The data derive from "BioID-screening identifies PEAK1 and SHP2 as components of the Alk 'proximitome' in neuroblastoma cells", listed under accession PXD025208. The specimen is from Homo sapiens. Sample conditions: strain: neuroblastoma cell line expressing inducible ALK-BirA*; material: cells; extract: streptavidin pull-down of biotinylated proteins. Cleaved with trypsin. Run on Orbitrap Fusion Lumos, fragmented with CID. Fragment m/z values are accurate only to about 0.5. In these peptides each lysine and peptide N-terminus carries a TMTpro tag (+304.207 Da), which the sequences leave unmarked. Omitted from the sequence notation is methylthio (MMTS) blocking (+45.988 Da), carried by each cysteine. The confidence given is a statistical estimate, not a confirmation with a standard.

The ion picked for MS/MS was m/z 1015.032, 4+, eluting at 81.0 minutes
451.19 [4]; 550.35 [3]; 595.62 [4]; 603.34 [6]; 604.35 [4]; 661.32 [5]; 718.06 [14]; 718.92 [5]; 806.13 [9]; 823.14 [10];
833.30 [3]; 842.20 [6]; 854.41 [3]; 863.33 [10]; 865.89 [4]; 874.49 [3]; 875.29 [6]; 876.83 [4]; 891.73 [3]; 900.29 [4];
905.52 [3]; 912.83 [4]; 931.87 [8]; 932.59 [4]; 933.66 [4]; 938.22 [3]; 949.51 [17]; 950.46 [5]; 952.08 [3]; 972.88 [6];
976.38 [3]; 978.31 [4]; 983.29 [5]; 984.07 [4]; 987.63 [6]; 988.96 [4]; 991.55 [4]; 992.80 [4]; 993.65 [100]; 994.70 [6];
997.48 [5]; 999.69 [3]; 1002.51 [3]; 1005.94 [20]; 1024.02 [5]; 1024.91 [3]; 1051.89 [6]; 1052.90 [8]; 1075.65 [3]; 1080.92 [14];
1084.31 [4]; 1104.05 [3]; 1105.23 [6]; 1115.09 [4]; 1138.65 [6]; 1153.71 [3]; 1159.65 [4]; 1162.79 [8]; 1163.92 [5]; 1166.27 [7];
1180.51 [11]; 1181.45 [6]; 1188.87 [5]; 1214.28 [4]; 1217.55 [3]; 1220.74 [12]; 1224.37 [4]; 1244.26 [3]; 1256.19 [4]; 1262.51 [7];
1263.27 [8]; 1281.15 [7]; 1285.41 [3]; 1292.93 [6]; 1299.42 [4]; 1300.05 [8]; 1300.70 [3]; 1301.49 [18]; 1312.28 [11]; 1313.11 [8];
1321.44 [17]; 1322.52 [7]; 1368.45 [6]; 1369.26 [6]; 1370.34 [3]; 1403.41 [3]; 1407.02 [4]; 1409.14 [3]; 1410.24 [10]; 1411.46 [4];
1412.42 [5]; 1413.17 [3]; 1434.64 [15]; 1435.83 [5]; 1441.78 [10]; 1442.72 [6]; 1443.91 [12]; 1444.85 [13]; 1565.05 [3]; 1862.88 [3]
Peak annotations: 451.19 y(1), 550.35 y(2), 905.52 y(5), 1024.02 y(15)++, 1080.92 y(16)++, 1224.37 y(19)++, 806.13 b(8)++, 863.33 b(9)++, 949.51 b(11)++, 1005.94 b(12)++, 1104.05 b(14)++, 1153.71 b(15)++, 1434.64 b(20)++, 1220.74 b(5)-NH3, 1180.51 b(16)-H2O++ or b(16)-NH3++
Best match: LEKEEEEDDGDLPVVAEFVDERPEEVK
Probability: 99%
Theoretical neutral mass: 4056.0885 Da; Share of listed intensity explained: 19%; Backbone bonds with an ion: 10 of 26; From protein: BUD13 homolog (BUD13, Q9BRD0); Measured neutral mass: 4056.099 Da